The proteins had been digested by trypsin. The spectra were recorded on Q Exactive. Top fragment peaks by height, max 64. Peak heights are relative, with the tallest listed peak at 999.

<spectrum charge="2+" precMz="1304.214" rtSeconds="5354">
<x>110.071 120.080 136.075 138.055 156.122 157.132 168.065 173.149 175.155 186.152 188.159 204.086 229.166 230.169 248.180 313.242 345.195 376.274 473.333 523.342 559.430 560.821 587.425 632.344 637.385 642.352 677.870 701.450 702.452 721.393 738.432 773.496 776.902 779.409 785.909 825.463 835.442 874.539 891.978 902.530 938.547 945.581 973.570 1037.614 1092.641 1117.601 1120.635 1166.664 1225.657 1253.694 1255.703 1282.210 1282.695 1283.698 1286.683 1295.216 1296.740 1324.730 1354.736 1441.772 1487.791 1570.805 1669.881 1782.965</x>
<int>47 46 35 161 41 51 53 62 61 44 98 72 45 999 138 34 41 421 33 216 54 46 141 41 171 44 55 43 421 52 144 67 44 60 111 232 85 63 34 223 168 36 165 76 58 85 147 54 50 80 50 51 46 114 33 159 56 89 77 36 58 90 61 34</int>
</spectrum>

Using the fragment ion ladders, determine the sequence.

For the precursor at m/z 1304.214 in charge state 2+, the neutral mass is 2606.413 Da.

y-ion series, C-terminus onward, starting at 19.018 (water plus a proton):
y1 376.274: +357.256 = K(+229.16)
y2 523.342: +147.068 = F
y3 637.385: +114.043 = N
y4 738.432: +101.047 = T
y5 825.463: +87.031 = S
y6 938.547: +113.084 = L/I
y7 1037.614: +99.067 = V
y8 1166.664: +129.050 = E
y9 1253.694: +87.030 = S
y10 1324.730: +71.036 = A
y11 1487.791: +163.061 = Y
Taking the last y ion from MH+ leaves 1119.63 = residues left unassigned

The b ions, taken from the N-terminus, build up from a proton (1.007):
b1 587.425: +586.418 = K(+229.16) with the terminal +229.16
b2 702.452: +115.027 = D
b3 773.496: +71.044 = A
b4 902.530: +129.034 = E
b5 973.570: +71.040 = A
b6 1120.635: +147.065 = F
b7 1283.698: +163.063 = Y
b8 1354.736: +71.038 = A
b9 1441.772: +87.036 = S
b10 1570.805: +129.033 = E
b11 1669.881: +99.076 = V
b12 1782.965: +113.084 = L/I

Calculated mass 2606.420 Da; matched peptide [TMT6plex]-K[TMT6plex]DAEAFYASEVLSTNFK[TMT6plex]. Note that the steps do not separate L from I.

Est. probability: 0.99
Peak assignments: 376.274 (y1), 523.342 (y2), 637.385 (y3), 738.432 (y4), 825.463 (y5), 938.547 (y6), 1037.614 (y7), 1166.664 (y8), 1253.694 (y9), 1324.730 (y10), 1487.791 (y11), 587.425 (b1), 702.452 (b2), 773.496 (b3), 902.530 (b4), 973.570 (b5), 1120.635 (b6), 1283.698 (b7), 1354.736 (b8), 677.870 (b8(2+)), 1441.772 (b9), 721.393 (b9(2+)), 1570.805 (b10), 785.909 (b10(2+)), 1669.881 (b11), 835.442 (b11(2+)), 1782.965 (b12), 891.978 (b12(2+)), 776.902 (b10-H2O(2+)), 559.430 (a1), 874.539 (a4), 1092.641 (a6), 1255.703 (a7), 1295.216 (parent-H2O(2+)), 120.080 (F immonium), 136.075 (Y immonium), 230.169 (whole tag)